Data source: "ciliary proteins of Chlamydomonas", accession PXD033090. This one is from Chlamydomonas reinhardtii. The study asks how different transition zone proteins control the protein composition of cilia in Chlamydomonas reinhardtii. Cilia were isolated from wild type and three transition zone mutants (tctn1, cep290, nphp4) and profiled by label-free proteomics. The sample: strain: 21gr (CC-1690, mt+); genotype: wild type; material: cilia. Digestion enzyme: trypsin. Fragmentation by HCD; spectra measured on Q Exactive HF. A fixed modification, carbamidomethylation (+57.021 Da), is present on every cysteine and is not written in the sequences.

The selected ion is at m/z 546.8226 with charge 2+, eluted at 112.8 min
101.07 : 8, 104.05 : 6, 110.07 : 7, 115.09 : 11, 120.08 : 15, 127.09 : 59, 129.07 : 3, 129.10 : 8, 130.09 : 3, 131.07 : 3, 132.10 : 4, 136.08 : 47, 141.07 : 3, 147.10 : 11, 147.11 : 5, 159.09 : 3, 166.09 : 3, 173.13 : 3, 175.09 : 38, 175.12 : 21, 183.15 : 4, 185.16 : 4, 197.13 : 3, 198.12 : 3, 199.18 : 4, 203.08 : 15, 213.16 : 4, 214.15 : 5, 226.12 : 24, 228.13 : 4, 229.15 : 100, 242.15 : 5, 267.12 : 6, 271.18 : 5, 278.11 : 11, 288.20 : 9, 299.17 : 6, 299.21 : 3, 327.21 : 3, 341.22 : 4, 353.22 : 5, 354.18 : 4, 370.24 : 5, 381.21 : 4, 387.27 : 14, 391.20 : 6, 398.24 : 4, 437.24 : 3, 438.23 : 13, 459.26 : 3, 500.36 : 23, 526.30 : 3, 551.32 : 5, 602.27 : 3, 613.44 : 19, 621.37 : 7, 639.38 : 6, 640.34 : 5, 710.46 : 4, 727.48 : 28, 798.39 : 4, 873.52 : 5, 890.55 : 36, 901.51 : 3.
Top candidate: AMYNLLVLR (probable)
Modified residues: none; Mass error: +13.3 ppm; Matched intensity: 41%; Cleavages seen: 7 of 8; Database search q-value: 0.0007; From protein: TIR domain-containing protein (CHLRE_06g278186v5, A0A2K3DP27); Organism: Chlamydomonas reinhardtii; Neutral mass: 1091.631 Da; Residues the ladder does not order: A1-M2
Assignments:
104.05	imm. M
136.08	imm. Y
175.09	a2
175.12	y1
203.08	b2
271.18	y2-NH3
288.20	y2
341.22	internal NLL
370.24	y3-NH3
387.27	y3
391.20	internal YNL
500.36	y4
613.44	y5
710.46	y6-NH3
727.48	y6
873.52	y7-NH3
890.55	y7